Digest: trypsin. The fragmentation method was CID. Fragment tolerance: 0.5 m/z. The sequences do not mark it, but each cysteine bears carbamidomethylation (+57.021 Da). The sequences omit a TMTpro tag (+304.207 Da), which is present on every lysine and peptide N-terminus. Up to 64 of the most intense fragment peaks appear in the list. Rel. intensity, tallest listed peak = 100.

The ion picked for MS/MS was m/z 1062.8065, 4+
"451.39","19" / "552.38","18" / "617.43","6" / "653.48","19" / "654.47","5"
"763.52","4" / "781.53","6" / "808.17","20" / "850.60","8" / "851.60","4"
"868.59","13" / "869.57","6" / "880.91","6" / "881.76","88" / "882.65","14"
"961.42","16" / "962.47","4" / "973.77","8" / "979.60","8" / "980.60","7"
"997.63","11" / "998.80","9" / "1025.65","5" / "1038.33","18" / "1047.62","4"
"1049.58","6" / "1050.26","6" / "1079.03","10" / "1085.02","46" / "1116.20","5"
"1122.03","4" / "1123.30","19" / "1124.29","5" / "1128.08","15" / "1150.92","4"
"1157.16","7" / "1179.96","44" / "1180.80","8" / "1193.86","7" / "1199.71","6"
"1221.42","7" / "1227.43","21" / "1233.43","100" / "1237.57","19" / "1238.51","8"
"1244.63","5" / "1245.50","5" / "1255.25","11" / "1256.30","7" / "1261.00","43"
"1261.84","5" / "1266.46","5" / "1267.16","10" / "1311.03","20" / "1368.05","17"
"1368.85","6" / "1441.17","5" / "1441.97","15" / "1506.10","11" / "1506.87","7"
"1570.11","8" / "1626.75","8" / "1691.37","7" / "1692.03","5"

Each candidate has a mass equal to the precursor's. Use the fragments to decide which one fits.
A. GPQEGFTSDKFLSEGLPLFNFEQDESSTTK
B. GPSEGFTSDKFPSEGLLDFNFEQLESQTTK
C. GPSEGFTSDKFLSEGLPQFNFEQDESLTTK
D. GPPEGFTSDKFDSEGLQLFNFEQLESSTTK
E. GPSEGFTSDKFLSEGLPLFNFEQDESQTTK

(B)
Tally of matched b and y ions: 10 for A, 23 for B, 9 for C, 3 for D and 13 for E.

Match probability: 0.99
Peaks accounted for:
881.76	b11(2+)
1179.96	b17(2+)
1311.03	b19(2+)
808.17	b10(2+)
1237.57	b18(2+)
451.39	y1
653.48	y3
1123.30	b16(2+)
1038.33	b14(2+)
552.38	y2
1368.05	b20(2+)
868.59	y5
1506.10	b22(2+)
997.63	y6
998.80	y6 isotope
1570.11	b23(2+)
979.60	y6-H2O
850.60	y5-H2O
973.77	b13(2+)
781.53	y4
1049.58	b8-H2O
869.57	y5 isotope
1050.26	y15-H2O(2+)
654.47	y3 isotope
851.60	y5-H2O isotope
763.52	y4-H2O